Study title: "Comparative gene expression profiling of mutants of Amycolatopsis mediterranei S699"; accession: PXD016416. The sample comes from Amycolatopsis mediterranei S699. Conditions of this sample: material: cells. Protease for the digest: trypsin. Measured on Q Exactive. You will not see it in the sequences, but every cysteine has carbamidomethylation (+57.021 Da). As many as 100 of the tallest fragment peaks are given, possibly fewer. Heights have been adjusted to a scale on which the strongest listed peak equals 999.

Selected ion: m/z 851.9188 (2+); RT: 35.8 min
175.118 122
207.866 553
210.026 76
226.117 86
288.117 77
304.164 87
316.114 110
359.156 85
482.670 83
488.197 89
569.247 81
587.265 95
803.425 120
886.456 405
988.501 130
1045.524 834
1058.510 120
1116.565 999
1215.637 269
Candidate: ATADEVAGGQGSELIER
Reliability: 0.99
Modifications: none; Elemental formula: C69H115N21O29; Bonds covered: 8 of 16; Protein match: ATPase (RAM_44675, A0A9R0P709); Residues the ladder does not order: A1-D4, G9-Q10, G11-I15
Fragment assignments:
* 175.118 = y1
* 226.117 = b3-H2O
* 288.117 = internal-TAD
* 304.164 = y2
* 316.114 = internal-ADE
* 359.156 = b4
* 488.197 = b5
* 569.247 = b6-H2O
* 587.265 = b6
* 803.425 = y7
* 988.501 = y9
* 1045.524 = y10
* 1116.565 = y11
* 1215.637 = y12